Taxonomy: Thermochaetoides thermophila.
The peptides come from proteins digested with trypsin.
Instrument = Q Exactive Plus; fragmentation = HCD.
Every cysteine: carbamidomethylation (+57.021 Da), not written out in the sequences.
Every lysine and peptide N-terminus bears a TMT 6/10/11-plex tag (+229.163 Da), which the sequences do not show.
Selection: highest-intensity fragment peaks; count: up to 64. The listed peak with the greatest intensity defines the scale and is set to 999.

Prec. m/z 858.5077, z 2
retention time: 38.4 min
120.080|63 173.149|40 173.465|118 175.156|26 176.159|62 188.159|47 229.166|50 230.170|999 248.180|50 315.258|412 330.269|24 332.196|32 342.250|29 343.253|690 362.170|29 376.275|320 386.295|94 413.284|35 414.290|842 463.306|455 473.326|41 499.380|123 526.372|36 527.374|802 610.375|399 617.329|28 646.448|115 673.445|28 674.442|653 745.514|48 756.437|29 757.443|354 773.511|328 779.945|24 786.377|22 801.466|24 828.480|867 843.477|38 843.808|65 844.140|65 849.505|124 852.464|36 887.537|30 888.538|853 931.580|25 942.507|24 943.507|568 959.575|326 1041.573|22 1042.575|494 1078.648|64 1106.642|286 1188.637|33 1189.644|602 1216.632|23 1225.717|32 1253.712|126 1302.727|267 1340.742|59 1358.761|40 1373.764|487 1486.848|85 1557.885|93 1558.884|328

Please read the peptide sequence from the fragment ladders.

The precursor at m/z 858.5077 with charge 2+ has a neutral mass of 1715.001 Da.

y ladder, starting at 19.018 for water plus a proton, read from the C-terminus:
y1 376.275: +357.257 = K(+229.16)
y2 463.306: +87.031 = S
y3 610.375: +147.069 = F
y4 757.443: +147.068 = F
y5 828.480: +71.037 = A
y6 943.507: +115.027 = D
y7 1042.575: +99.068 = V
y8 1189.644: +147.069 = F
y9 1302.727: +113.083 = L/I
y10 1373.764: +71.037 = A
MH+ minus the last y ion: 342.24 = L/I with the terminal +229.16

With a proton (1.007) as the starting point, the b ladder from the N-terminus reads:
b1 343.253: +342.246 = L/I with the terminal +229.16
b2 414.290: +71.037 = A
b3 527.374: +113.084 = L/I
b4 674.442: +147.068 = F
b5 773.511: +99.069 = V
b6 888.538: +115.027 = D
b7 959.575: +71.037 = A
b8 1106.642: +147.067 = F
b9 1253.712: +147.070 = F
b10 1340.742: +87.030 = S
Delta mass, final b ion to full peptide (MH+ minus water): 357.26 = K(+229.16)

Result: IALFVDAFFSK, 1715.006 Da (calculated). These steps cannot tell L from I.

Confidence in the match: 99%
Assignments: {"120.080": "F immonium", "230.170": "tag ion", "315.258": "a1", "332.196": "internal ALF", "343.253": "b1", "362.170": "internal FVD", "376.275": "y1", "386.295": "a2", "414.290": "b2", "463.306": "y2", "499.380": "a3", "527.374": "b3", "610.375": "y3", "646.448": "a4", "674.442": "b4", "745.514": "a5", "757.443": "y4", "773.511": "b5", "828.480": "y5", "849.505": "precursor-H2O++", "888.538": "b6", "931.580": "a7", "943.507": "y6", "959.575": "b7", "1042.575": "y7", "1078.648": "a8", "1106.642": "b8", "1189.644": "y8", "1225.717": "a9", "1253.712": "b9", "1302.727": "y9", "1340.742": "b10", "1373.764": "y10"}